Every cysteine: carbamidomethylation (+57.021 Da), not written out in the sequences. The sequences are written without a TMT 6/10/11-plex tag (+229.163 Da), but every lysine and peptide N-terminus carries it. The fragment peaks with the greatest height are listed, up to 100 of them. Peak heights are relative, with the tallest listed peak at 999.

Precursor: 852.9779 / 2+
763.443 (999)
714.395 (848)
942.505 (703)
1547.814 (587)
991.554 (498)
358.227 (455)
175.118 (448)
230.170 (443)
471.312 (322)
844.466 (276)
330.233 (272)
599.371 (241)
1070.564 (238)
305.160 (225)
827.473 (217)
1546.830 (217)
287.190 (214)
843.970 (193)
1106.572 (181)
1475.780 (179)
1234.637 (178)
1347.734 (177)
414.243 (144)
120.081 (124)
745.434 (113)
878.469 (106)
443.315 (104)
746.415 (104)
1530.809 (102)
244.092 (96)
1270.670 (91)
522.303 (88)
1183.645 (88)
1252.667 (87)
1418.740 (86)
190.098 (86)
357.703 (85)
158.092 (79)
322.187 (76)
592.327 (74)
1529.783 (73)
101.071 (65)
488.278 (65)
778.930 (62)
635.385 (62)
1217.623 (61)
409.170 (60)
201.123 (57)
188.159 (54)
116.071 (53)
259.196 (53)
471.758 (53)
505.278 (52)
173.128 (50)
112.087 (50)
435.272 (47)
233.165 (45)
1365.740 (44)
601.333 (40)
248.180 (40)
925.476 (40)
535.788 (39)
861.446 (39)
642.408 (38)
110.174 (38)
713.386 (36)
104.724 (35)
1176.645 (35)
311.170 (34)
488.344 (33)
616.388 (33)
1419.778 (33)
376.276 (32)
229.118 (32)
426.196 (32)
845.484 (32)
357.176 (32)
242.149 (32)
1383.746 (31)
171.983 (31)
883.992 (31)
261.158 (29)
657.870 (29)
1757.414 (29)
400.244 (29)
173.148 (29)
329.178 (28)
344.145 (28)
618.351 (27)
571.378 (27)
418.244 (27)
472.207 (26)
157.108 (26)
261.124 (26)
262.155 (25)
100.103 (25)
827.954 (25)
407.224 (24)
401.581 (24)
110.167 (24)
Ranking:
1) GALQDIDQLSLFR (0.99)
Theoretical neutral mass: 1703.9409 Da | Backbone bonds with an ion: 12 of 12 | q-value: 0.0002 | Protein: 2-hydroxyacyl-CoA lyase 2 (ILVBL, A0A8V0X9N1) | Organism: Gallus gallus | Observed mass: 1703.941 Da | Order taken from the database: none
Peak identities: 763.443 y6 | 714.395 b5 | 942.505 b7 | 991.554 y8 | 358.227 b2 | 175.118 y1 | 230.170 intact tag | 471.312 b3 | 844.466 precursor-NH3 2+ | 330.233 a2 | 599.371 b4 | 1070.564 b8 | 305.160 y2-NH3 | 827.473 b6 | 287.190 b1 | 843.970 precursor-H2O 2+ | 1106.572 y9 | 1234.637 y10 | 1347.734 y11 | 120.081 imm(F) | 745.434 y6-H2O | 878.469 y7 | 443.315 a3 | 746.415 y6-NH3 | 244.092 QD internal | 1270.670 b10 | 522.303 y4 | 1183.645 b9 | 1252.667 b10-H2O | 158.092 y1-NH3 | 322.187 y2 | 101.071 imm(Q) | 635.385 y5 | 1217.623 y10-NH3 | 201.123 LS internal | 259.196 a1 | 505.278 y4-NH3 | 173.128 LS-CO internal | 112.087 imm(R-NH3) | 435.272 y3 | 233.165 LF-CO internal | 1365.740 b11-H2O | 925.476 b7-NH3 | 861.446 y7-NH3 | 311.170 QLS-H2O internal | 229.118 DI internal | 357.176 LQD internal | 242.149 LQ internal | 261.158 LF internal | 329.178 QLS internal | 344.145 DID internal | 618.351 y5-NH3 | 571.378 a4 | 418.244 y3-NH3 | 157.108 y1-H2O

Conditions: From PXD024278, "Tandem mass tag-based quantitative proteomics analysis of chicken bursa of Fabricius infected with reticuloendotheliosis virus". Material from Gallus gallus was analysed. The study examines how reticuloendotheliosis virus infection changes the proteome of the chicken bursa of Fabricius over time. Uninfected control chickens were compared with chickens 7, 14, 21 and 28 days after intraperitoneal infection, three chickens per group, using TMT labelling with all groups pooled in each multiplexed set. Conditions of this sample: strain: specific-pathogen-free chicken; material: bursa of Fabricius; fraction: 5. enzyme=trypsin. Spectra were recorded on Q Exactive Plus using HCD fragmentation.